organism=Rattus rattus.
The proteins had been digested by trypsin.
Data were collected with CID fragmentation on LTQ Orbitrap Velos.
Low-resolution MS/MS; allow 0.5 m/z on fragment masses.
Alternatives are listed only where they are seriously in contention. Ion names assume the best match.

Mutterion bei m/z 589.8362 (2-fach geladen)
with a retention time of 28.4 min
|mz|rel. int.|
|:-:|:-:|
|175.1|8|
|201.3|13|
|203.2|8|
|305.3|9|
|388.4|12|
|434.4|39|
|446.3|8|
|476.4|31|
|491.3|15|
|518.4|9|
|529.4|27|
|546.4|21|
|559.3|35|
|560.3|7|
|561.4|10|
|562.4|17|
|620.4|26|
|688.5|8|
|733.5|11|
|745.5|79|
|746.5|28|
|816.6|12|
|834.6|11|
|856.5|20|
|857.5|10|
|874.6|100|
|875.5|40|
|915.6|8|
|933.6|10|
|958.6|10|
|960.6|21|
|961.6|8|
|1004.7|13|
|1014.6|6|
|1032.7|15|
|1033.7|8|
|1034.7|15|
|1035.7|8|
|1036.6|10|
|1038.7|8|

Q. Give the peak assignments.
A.
m/z 175.1: y1 +R
m/z 446.3: y4 +TVA
m/z 559.3: y5 +L
m/z 688.5: y6 +E
m/z 745.5: y7 +G
m/z 434.4: b1 +[iTRAQ8plex]-E
m/z 491.3: b2 +G
m/z 620.4: b3 +E
m/z 733.5: b4 +L
m/z 834.6: b5 +T
m/z 933.6: b6 +V
m/z 1004.7: b7 +A
m/z 816.6: b5-H2O
m/z 915.6: b6-H2O
m/z 560.3: y5 13C
m/z 746.5: y7 13C

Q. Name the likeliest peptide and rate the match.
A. [iTRAQ8plex]-EGELTVAR
Match confidence: almost certain
Alternative assignments: none close

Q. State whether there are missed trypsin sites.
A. Zero.